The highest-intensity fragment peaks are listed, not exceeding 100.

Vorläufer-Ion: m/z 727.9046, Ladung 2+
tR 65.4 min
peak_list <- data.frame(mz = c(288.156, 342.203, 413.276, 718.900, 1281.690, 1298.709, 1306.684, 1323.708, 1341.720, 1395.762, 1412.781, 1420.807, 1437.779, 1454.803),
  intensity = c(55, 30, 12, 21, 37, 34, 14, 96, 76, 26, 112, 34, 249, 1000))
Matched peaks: 718.900 precursor-H2O++; 1281.690 y11-NH3; 1298.709 y11; 1306.684 b11-NH3; 1323.708 b11; 1454.803 precursor
Proposed sequence: RPRNLGELCQRL (60%); else other (40%)

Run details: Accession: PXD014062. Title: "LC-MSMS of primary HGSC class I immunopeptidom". The sample was obtained from Homo sapiens. Sample details: material: ovarian tumor tissue; clinical group: high-grade serous ovarian carcinoma; extract: MHC class I immunoprecipitated peptides (W6/32). Take into account that no protease digestion was applied to these peptides. Spectra were acquired on Q Exactive HF.